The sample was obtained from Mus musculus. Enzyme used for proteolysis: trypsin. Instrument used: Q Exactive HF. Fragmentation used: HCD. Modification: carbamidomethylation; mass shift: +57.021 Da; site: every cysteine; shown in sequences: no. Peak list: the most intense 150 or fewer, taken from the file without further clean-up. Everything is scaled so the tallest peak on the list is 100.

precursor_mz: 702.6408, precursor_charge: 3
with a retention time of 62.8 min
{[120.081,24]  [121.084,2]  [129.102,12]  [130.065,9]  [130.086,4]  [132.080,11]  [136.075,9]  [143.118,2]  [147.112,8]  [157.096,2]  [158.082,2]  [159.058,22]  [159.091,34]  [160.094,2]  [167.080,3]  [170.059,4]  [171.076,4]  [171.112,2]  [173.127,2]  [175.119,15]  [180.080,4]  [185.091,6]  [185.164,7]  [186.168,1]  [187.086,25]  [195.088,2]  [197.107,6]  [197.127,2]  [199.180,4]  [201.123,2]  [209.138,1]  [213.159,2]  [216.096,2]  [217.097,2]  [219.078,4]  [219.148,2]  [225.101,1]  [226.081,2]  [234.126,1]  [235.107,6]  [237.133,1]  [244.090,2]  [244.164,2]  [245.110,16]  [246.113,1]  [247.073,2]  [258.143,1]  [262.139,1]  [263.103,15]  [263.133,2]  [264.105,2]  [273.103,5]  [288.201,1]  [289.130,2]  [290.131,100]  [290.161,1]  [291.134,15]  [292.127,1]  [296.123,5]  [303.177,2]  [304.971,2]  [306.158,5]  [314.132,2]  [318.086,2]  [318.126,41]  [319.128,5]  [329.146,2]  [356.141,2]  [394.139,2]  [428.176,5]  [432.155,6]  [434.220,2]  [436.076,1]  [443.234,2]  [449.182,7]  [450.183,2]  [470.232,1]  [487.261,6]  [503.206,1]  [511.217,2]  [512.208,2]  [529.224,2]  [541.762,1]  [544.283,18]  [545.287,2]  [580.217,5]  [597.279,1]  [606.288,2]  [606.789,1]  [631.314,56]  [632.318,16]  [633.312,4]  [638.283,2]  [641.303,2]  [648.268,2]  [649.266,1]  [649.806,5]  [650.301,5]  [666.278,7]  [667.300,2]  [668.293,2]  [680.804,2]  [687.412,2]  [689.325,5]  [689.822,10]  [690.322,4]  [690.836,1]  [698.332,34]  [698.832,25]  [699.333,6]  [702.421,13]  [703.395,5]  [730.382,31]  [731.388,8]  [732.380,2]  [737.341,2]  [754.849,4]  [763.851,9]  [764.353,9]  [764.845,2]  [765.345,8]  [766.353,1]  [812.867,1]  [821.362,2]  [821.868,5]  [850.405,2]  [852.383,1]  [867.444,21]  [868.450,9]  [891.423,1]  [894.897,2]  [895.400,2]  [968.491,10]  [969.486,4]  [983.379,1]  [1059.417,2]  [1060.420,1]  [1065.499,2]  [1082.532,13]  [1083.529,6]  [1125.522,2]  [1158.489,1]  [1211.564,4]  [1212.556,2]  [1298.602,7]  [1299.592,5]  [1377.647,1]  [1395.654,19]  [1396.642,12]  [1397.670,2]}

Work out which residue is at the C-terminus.
R (arginine).

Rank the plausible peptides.
1. MWFDMPSENTHVSGPSQR - 99%

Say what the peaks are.
y1 = 175.119, y2 = 303.177, y4 = 487.261, y5 = 544.283, y6 = 631.314, y7 = 730.382, y8 = 867.444, y8^2+ = 434.220, y9 = 968.491, y10 = 1082.532, y10^2+ = 541.762, y11 = 1211.564, y11^2+ = 606.288, y12 = 1298.602, y12^2+ = 649.806, y13 = 1395.654, y13^2+ = 698.332, y14^2+ = 763.851, y15^2+ = 821.362, y16^2+ = 894.897, b2 = 318.126, b4 = 580.217, y4-17 = 470.232, y8-17 = 850.405, y10-17 = 1065.499, y11-18^2+ = 597.279, y13-18 = 1377.647, y13-18^2+ = 689.325, y13-17^2+ = 689.822, y14-18^2+ = 754.849, a2 = 290.131, internal-PS-28 = 157.096, internal-PS-18 = 167.080, internal-PS = 185.091, internal-HV-28 = 209.138, internal-NT = 216.096, internal-DM-28 = 219.078, internal-EN-18 = 226.081, internal-FD-28 = 235.107, internal-HV = 237.133, internal-EN = 244.090, internal-DM = 247.073, internal-FD = 263.103, internal-PSE-18 = 296.123, internal-PSE = 314.132, internal-SGPS = 329.146, internal-FDM = 394.139, internal-PSEN = 428.176, internal-WFD = 449.182, internal-PSENT = 529.224, internal-PSENTH = 666.278, imm(F) = 120.081, imm(W) = 159.091, imm(F) isotope = 121.084, imm(W) isotope = 160.094, internal-FD isotope = 264.105, a2 isotope = 291.134, b2 isotope = 319.128, internal-WFD isotope = 450.183, y5 isotope = 545.287, y11^2+ isotope = 606.789, y6 isotope = 632.318, y12^2+ isotope = 650.301, y13-17^2+ isotope = 690.322, y13^2+ isotope = 698.832, y13^2+ 2nd isotope = 699.333, y7 isotope = 731.388, y14^2+ isotope = 764.353, y8 isotope = 868.450, y16^2+ isotope = 895.400, y9 isotope = 969.486, y10 isotope = 1083.529

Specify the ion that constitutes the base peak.
The peak at m/z 290.131 comes from a2, that is, the first 2 residues (MW), charge 1+, minus CO.

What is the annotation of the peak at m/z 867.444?
The annotation at m/z 867.444 is y8, which stands for the last 8 residues (HVSGPSQR), charge 1+.

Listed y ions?
y1, y2, y4, y5, y6, y7, y8, y9, y10, y11, y12, y13, y14, y15 and y16.

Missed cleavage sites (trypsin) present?
None.